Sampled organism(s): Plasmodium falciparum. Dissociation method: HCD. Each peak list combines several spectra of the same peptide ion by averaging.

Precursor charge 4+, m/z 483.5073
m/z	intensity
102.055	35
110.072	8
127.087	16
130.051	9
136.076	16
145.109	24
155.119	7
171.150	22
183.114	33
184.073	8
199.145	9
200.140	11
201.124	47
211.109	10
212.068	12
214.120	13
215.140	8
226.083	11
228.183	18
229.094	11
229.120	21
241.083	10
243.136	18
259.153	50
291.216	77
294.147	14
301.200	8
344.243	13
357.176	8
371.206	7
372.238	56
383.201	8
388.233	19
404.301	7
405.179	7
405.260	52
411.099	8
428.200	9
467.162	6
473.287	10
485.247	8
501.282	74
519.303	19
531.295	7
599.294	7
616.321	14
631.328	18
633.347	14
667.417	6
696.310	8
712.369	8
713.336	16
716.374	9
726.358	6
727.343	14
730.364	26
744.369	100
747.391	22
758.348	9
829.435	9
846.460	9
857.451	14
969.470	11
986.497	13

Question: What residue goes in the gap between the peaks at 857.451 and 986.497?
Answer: The step is 129.046; glutamate (E) has residue mass 129.043 and matches it.

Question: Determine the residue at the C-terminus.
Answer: That is lysine (K).

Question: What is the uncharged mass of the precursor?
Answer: 1930.000 Da, obtained as 4 × (m/z − 1.00728).

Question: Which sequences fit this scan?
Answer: [+144.1021]-NIEENIEVVNNNNK[+144.1021]
Match confidence: 0.99
Runners-up: -

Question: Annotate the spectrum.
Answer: [(102.055, "imm(E)"), (145.109, "cleaved tag"), (171.150, "int VV-28"), (199.145, "int VV"), (201.124, "int EV-28"), (211.109, "int EV-18"), (214.120, "int VN"), (215.140, "int IE-28"), (229.094, "int NN"), (229.120, "int EV"), (243.136, "int IE"), (259.153, "b1"), (291.216, "y1"), (344.243, "a2"), (357.176, "int ENI"), (372.238, "b2"), (388.233, "y2-17"), (405.260, "y2"), (473.287, "a3"), (501.282, "b3"), (519.303, "y3"), (616.321, "y4-17"), (633.347, "y4"), (716.374, "a5"), (726.358, "b5-18"), (727.343, "b5-17"), (730.364, "y5-17"), (744.369, "b5"), (747.391, "y5"), (829.435, "y6-17"), (846.460, "y6"), (857.451, "b6"), (969.470, "b7-17"), (986.497, "b7")]

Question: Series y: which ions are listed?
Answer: y1, y2, y3, y4, y5 and y6.

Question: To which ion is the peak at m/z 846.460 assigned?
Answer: The ion at m/z 846.460 is y6, corresponding to the last 6 residues (VNNNNK), charge 1+.